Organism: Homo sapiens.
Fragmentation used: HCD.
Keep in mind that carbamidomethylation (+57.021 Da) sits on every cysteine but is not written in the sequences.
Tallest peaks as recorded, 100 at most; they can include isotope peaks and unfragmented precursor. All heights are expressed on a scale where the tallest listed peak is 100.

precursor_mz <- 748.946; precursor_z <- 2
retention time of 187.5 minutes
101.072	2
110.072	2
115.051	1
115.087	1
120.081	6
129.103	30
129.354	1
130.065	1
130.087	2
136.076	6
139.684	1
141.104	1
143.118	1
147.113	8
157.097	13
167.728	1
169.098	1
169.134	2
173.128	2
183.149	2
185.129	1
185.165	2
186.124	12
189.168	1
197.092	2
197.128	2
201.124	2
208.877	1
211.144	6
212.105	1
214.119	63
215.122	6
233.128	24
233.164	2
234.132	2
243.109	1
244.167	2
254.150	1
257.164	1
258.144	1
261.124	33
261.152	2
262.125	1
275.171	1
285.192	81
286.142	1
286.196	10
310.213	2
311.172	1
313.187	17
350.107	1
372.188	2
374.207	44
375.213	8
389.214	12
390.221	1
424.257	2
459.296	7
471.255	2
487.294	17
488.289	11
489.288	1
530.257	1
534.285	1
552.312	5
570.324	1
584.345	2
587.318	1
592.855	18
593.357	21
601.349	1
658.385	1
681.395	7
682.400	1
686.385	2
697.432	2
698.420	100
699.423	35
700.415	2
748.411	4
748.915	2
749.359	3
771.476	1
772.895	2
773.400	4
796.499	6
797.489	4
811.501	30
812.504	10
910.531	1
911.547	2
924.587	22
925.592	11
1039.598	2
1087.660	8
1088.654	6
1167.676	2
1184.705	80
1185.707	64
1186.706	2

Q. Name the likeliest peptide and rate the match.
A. VGGVPYLLPLVNQK (firm, 99%)

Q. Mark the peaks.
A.
ion	m/z
y6	698.420
a4	285.192
y10	1184.705
y10 13C	1185.707
b3	214.119
internal PYL	374.207
y6 13C	699.423
internal PY	261.124
y7	811.501
a2	129.103
internal PY-CO	233.128
y8	924.587
y10^2 13C	593.357
y10^2	592.855
b4	313.187
internal PYLL	487.294
b2	157.097
a3	186.124
y3	389.214
y8 13C	925.592
a4 13C	286.196
y7 13C	812.504
y9	1087.660
y1	147.113
internal PYL 13C	375.213
y6-NH3	681.395
internal LP	211.144
immonium Y	136.076
b3 13C	215.122
y9 13C	1088.654
internal PLVNQ	552.312
internal LP-CO	183.149
internal VP-CO	169.134
internal VP	197.128
internal PYLLPL	697.432
b7	686.385
y10-NH3	1167.676
internal PLVN	424.257
y1-NH3	130.087
y10 13C2	1186.706
y5-NH3	584.345
internal PY-CO 13C	234.132
internal PLV	310.213
y4-NH3	471.255
y3-NH3	372.188
immonium Q	101.072
internal PY 13C	262.125
internal NQ	243.109
y3 13C	390.221
y2-NH3	258.144
y6-NH3 13C	682.400
internal GGVP	311.172
y2	275.171
internal GVP	254.150
internal GG	115.051